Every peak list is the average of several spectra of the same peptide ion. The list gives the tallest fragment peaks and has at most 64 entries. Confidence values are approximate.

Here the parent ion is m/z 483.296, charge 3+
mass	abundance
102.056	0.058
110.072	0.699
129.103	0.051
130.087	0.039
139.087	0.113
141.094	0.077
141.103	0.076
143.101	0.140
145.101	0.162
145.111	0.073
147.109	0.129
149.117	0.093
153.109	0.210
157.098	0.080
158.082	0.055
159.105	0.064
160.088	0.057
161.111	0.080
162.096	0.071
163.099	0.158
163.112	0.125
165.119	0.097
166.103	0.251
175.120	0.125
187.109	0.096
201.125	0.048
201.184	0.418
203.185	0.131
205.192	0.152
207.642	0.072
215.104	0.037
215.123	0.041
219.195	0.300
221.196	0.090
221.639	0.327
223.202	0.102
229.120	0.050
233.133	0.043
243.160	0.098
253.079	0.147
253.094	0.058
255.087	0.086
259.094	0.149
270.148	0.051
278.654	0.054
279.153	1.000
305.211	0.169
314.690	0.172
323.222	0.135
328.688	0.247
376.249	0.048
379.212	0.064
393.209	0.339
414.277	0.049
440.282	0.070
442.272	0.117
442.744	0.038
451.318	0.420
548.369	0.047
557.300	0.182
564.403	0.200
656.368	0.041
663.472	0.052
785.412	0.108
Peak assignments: 451.318 y1, 564.403 y2, 663.472 y3, 442.272 b1, 221.639 b1²⁺, 557.300 b2, 279.153 b2²⁺, 656.368 b3, 328.688 b3²⁺, 785.412 b4, 393.209 b4²⁺, 442.744 b5²⁺, 270.148 b2-H2O²⁺, 414.277 a1, 187.109 int(DV-CO), 201.125 int(VE-CO), 215.104 int(DV), 229.120 int(VE), 102.056 imm. E, 110.072 imm. H, 305.211 intact tag
Peptide: (+304.21)-HDVEVLK(+304.21), 0.99
Calculated monoisotopic mass: 1446.8656 Da
Share of listed intensity explained: 47%
Backbone bonds with an ion: 6 of 6
Residues the ladder does not order: none

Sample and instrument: The sample originates from Escherichia coli. Fragmentation | HCD.